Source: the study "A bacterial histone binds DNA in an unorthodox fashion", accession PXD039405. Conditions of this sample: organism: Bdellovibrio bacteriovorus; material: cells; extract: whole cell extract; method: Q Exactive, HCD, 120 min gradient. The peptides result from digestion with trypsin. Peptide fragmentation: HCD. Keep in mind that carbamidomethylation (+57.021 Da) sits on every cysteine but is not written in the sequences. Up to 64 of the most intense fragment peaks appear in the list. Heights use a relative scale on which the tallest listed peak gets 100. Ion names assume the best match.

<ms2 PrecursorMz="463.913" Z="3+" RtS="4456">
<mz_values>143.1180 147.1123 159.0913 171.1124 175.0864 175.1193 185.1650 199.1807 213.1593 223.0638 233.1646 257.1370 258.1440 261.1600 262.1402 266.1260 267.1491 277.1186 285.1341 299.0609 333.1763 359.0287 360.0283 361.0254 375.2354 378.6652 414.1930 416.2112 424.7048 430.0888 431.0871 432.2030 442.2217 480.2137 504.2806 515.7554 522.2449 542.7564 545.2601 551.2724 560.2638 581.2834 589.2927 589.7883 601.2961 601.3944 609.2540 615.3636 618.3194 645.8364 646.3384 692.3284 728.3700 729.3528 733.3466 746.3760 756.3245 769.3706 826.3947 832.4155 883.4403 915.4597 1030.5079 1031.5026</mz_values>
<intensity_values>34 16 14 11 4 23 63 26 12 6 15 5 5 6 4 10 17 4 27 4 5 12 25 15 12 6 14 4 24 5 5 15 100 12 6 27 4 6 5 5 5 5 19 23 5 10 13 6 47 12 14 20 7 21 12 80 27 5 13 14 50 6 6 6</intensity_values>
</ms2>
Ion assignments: 175.1193: y1, 375.2354: y3, 504.2806: y4, 618.3194: y5, 746.3760: y6, 883.4403: y7, 442.2217: y7^2, 1030.5079: y8, 515.7554: y8^2, 589.2927: y9^2, 645.8364: y10^2, 213.1593: b2, 601.2961: y5-NH3, 728.3700: y6-H2O, 729.3528: y6-NH3, 185.1650: a2, 233.1646: internal LF-CO, 261.1600: internal LF, 266.1260: internal HQ, 285.1341: internal FH, 432.2030: internal FFH, 560.2638: internal FFHQ, 646.3384: y10^2 13C, 1031.5026: y8 13C
Ranking:
* VLFFHQNETVR (very strong)
Matched intensity: 56%; Backbone bonds with an ion: 9 of 10; Taxon: Bdellovibrio bacteriovorus; Measured neutral mass: 1388.717 Da; Residues the ladder does not order: T9-V10